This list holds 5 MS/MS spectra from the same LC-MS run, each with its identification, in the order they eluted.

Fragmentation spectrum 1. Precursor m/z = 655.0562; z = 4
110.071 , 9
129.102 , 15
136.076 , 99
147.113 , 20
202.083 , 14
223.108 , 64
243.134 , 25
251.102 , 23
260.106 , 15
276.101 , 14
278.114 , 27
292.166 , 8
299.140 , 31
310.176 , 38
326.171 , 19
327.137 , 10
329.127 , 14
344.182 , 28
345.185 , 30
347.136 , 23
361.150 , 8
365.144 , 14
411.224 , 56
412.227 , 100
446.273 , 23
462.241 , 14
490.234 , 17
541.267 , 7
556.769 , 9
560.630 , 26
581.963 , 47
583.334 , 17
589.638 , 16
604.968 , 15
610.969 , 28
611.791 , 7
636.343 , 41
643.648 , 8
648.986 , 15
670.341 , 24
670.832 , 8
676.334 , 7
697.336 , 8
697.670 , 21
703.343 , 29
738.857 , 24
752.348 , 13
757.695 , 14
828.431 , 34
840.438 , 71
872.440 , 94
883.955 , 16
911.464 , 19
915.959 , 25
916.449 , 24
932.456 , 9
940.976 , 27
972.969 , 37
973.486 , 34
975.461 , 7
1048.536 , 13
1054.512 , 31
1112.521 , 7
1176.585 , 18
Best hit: AGMSYYNSPGLHVQHM[Oxidation]GTSHGITR 0.99
Peaks accounted for:
* 110.071 = imm H
* 136.076 = imm Y
* 260.106 = b3
* 276.101 = GMS internal
* 292.166 = y5++
* 329.127 = b4-H2O
* 347.136 = b4
* 365.144 = YNS internal
* 446.273 = y4
* 556.769 = y10++
* 581.963 = y16+++
* 583.334 = y5
* 610.969 = y17+++
* 611.791 = y11-H2O++
* 648.986 = y18+++
* 670.341 = y12++
* 703.343 = y19+++
* 738.857 = y13++
* 757.695 = y20+++
* 828.431 = y8
* 840.438 = y16-CH4SO++
* 872.440 = y16++
* 883.955 = y17-CH4SO++
* 911.464 = y9-CH4SO
* 915.959 = y17++
* 940.976 = y18-CH4SO++
* 972.969 = y18++
* 975.461 = y9
* 1054.512 = y19++
* 1112.521 = y10
* 1176.585 = y11-CH4SO

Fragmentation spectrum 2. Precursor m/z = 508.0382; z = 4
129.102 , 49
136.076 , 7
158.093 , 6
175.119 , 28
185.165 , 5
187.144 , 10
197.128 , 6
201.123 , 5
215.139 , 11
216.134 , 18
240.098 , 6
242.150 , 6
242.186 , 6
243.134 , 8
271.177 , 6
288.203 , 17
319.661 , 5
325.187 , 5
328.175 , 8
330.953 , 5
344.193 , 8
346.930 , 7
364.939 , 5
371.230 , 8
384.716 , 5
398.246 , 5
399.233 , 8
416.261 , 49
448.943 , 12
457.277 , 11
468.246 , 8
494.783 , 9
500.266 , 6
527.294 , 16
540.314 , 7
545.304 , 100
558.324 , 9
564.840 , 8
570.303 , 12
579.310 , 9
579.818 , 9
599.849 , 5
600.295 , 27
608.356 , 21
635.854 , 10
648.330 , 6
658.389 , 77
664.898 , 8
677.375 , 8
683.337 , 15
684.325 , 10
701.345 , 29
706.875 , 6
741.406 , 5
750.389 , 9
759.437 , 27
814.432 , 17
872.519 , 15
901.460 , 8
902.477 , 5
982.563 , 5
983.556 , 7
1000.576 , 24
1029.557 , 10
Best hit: KLENDTISKQLTLEQLR 0.99
Peaks accounted for:
* 158.093 = y1-NH3
* 175.119 = y1
* 187.144 = TI-CO internal
* 197.128 = TI-H2O internal
* 201.123 = IS internal
* 215.139 = TI internal
* 216.134 = SK internal
* 242.150 = QL internal
* 242.186 = b2
* 243.134 = LE internal
* 271.177 = y2-NH3
* 288.203 = y2
* 344.193 = SKQ internal
* 371.230 = b3
* 399.233 = y3-NH3
* 416.261 = y3
* 457.277 = ISKQ internal
* 468.246 = b4-NH3
* 527.294 = y4-H2O
* 545.304 = y4
* 564.840 = y9++
* 570.303 = b10-H2O++
* 579.310 = b10++
* 599.849 = y10-NH3++
* 600.295 = b5
* 608.356 = y10++
* 635.854 = b11++
* 658.389 = y5
* 664.898 = y11++
* 677.375 = b12-H2O++
* 683.337 = b6-H2O
* 684.325 = b6-NH3
* 701.345 = b6
* 759.437 = y6
* 814.432 = b7
* 872.519 = y7
* 901.460 = b8
* 982.563 = y8-H2O
* 983.556 = y8-NH3
* 1000.576 = y8
* 1029.557 = b9

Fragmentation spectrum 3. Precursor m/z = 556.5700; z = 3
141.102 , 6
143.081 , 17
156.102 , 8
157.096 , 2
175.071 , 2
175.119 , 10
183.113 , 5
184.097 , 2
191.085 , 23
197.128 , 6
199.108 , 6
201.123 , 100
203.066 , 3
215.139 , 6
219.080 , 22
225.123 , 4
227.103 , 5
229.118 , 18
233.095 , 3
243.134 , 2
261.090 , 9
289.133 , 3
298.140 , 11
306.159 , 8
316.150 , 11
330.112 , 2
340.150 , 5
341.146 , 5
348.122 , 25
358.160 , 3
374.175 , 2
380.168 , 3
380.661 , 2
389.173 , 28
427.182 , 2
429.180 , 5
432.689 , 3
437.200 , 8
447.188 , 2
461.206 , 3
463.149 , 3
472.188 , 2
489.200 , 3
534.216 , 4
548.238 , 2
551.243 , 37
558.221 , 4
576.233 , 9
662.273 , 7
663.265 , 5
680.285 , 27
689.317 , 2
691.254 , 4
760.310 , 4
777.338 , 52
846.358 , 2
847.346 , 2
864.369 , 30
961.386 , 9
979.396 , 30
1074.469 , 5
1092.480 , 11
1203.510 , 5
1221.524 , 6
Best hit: DISMEIDSPENMMR 0.90
Peaks accounted for:
* 175.071 = DS-CO internal
* 175.119 = y1
* 191.085 = SM-CO internal
* 199.108 = PE-CO internal
* 201.123 = a2
* 203.066 = DS internal
* 215.139 = EI-CO internal
* 219.080 = SM internal
* 225.123 = EI-H2O internal
* 227.103 = PE internal
* 229.118 = b2
* 233.095 = ME-CO internal
* 243.134 = EI internal
* 261.090 = ME internal
* 289.133 = y2-NH3
* 298.140 = b3-H2O
* 306.159 = y2
* 316.150 = b3
* 330.112 = SME-H2O internal
* 340.150 = EID-H2O internal
* 341.146 = PEN internal
* 348.122 = SME internal
* 358.160 = EID internal
* 374.175 = MEI internal
* 380.168 = y6-H2O++
* 380.661 = y6-NH3++
* 389.173 = y6++
* 429.180 = b4-H2O
* 432.689 = y7++
* 437.200 = y3
* 447.188 = b4
* 461.206 = ISME internal
* 472.188 = PENM internal
* 489.200 = MEID internal
* 534.216 = y4-NH3
* 548.238 = a5
* 551.243 = y4
* 558.221 = b5-H2O
* 576.233 = b5
* 662.273 = y5-H2O
* 680.285 = y5
* 689.317 = b6
* 760.310 = y6-NH3
* 777.338 = y6
* 846.358 = y7-H2O
* 847.346 = y7-NH3
* 864.369 = y7
* 961.386 = y8-H2O
* 979.396 = y8
* 1074.469 = y9-H2O
* 1092.480 = y9
* 1203.510 = y10-H2O
* 1221.524 = y10

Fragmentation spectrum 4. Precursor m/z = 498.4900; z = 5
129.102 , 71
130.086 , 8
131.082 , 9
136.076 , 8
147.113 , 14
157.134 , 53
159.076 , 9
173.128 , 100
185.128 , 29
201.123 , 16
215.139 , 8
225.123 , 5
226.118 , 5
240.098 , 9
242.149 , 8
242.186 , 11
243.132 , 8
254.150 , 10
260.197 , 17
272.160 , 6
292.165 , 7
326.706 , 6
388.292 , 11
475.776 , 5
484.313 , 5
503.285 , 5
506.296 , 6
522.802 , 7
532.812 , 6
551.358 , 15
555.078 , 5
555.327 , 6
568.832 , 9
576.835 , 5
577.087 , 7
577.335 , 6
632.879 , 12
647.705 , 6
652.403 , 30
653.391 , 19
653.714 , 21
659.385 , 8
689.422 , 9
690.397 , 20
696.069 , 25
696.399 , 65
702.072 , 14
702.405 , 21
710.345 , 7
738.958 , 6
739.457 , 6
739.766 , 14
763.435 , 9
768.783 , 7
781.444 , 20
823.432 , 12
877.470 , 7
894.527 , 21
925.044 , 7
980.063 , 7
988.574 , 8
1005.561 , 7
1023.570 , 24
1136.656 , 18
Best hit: LASLQQENKVLKIELETYKLK 0.90
Peaks accounted for:
* 129.102 = y1-H2O
* 130.086 = y1-NH3
* 131.082 = AS-CO internal
* 136.076 = imm Y
* 147.113 = y1
* 157.134 = a2
* 159.076 = AS internal
* 173.128 = SL-CO internal
* 185.128 = b2
* 201.123 = SL internal
* 215.139 = IE-CO internal
* 225.123 = IE-H2O internal
* 242.149 = LQ internal
* 242.186 = y2-H2O
* 243.132 = IE internal
* 254.150 = b3-H2O
* 260.197 = y2
* 272.160 = b3
* 292.165 = YK internal
* 326.706 = y5++
* 388.292 = y3
* 484.313 = LKIE internal
* 503.285 = y8-H2O++
* 506.296 = TYKL internal
* 551.358 = y4
* 568.832 = y9++
* 632.879 = y10++
* 652.403 = y5
* 659.385 = y16+++
* 689.422 = y11++
* 702.072 = y17+++
* 702.405 = y17+++ isotope
* 738.958 = y12++
* 739.457 = y12++ isotope
* 739.766 = y18+++
* 763.435 = y6-H2O
* 768.783 = y19+++
* 781.444 = y6
* 894.527 = y7
* 980.063 = y16-NH3++
* 988.574 = y16++
* 1005.561 = y8-H2O
* 1023.570 = y8
* 1136.656 = y9

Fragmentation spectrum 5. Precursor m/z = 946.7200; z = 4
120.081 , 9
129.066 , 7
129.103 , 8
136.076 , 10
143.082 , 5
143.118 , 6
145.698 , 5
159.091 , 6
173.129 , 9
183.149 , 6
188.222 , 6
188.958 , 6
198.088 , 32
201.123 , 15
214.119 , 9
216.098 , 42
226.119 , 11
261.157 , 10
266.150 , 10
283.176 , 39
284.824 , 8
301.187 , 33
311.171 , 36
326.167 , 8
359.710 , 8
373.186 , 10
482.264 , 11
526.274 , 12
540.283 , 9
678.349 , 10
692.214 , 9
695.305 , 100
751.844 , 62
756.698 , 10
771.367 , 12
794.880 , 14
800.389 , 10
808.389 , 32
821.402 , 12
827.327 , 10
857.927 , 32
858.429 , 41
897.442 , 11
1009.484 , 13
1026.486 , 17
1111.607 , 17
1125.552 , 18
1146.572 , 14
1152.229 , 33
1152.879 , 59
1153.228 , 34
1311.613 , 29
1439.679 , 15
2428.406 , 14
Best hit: GASIPFQFRPENEEDILVVTTQGEVEEIEQHNK as its M+1 isotope 0.90
Peaks accounted for:
* 120.081 = imm F
* 129.066 = b2
* 129.103 = y1-H2O
* 198.088 = b3-H2O
* 216.098 = b3
* 261.157 = y2
* 311.171 = b4-H2O
* 373.186 = PFQ internal
* 526.274 = y4
* 897.442 = y7
* 1026.486 = y8
* 1125.552 = y9
* 1146.572 = y20-H2O++
* 1152.229 = y29+++
* 1311.613 = y11
* 1439.679 = y12

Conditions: Source species: Homo sapiens. The digestion used trypsin. Ion dissociation was performed by HCD.